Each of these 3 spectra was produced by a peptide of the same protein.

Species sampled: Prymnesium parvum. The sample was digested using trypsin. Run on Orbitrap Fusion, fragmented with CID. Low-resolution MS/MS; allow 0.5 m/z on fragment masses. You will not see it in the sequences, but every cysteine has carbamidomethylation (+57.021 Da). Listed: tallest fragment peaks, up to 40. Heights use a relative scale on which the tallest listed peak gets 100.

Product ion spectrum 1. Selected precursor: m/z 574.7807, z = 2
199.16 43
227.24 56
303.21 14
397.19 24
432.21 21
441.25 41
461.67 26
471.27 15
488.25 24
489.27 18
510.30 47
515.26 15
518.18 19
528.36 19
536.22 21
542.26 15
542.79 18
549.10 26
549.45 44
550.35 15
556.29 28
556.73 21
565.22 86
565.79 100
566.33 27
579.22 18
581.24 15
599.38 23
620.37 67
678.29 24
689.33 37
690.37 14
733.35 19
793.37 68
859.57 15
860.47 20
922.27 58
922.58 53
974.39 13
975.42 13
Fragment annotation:
199.16	a2
227.24	b2
303.21	y2
397.19	y6²⁺
432.21	y3
461.67	y7²⁺
471.27	b4
518.18	y8²⁺
565.79	p-H2O²⁺
579.22	y4
678.29	y5
793.37	y6
922.27	y7
974.39	b8
Proposed peptide: LLEDVM[Oxidation]EQR - confident, 99%

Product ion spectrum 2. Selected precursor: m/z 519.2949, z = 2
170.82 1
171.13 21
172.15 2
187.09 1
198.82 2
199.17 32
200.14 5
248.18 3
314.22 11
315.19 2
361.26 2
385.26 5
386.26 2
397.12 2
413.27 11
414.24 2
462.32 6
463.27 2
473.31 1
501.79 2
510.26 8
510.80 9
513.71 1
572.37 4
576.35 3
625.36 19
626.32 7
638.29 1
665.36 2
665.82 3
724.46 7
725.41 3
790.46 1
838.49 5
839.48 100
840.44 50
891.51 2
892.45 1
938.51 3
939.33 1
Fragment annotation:
171.13	a2
199.17	b2
248.18	y2
314.22	b3
361.26	y3
385.26	a4
413.27	b4
414.24	b4 M+1
462.32	y4
463.27	y4 M+1
510.26	p-H2O²⁺
576.35	b5
625.36	y5
626.32	y5 M+1
724.46	y6
725.41	y6 M+1
790.46	b7
839.48	y7
840.44	y7 M+1
891.51	b8
938.51	y8
939.33	y8 M+1
Proposed peptide: VVDVYTLTK - confident, 99%

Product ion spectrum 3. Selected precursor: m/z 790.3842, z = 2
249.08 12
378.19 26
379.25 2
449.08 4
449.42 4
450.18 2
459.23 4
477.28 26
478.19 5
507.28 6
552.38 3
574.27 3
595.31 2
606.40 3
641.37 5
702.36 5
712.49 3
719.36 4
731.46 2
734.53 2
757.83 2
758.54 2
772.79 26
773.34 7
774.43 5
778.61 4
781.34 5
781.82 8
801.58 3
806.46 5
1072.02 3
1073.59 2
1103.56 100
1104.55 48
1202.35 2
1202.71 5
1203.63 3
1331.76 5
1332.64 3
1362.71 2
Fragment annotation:
249.08	b2
378.19	b3
379.25	b3 M+1
449.42	a4
459.23	b4-H2O
477.28	b4
478.19	b4 M+1
507.28	y4
552.38	y10²⁺
574.27	b5
606.40	y5
702.36	y6-NH3
719.36	y6
774.43	b7
781.34	p-H2O²⁺
806.46	y7
1073.59	b10
1103.56	y10
1104.55	y10 M+1
1202.71	y11
1203.63	y11 M+1
1331.76	y12
1332.64	y12 M+1
1362.71	b12
Proposed peptide: TFEVPAESLVCEAK - confident, 99%

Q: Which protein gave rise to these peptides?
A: glycine--tRNA ligase (AB1Y20_018884, A0AB34JPR1).

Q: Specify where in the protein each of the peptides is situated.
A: LLEDVMEQR (113-121), VVDVYTLTK (387-395), TFEVPAESLVCEAK (445-458).

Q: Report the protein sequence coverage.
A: 5% (32 of 704 residues).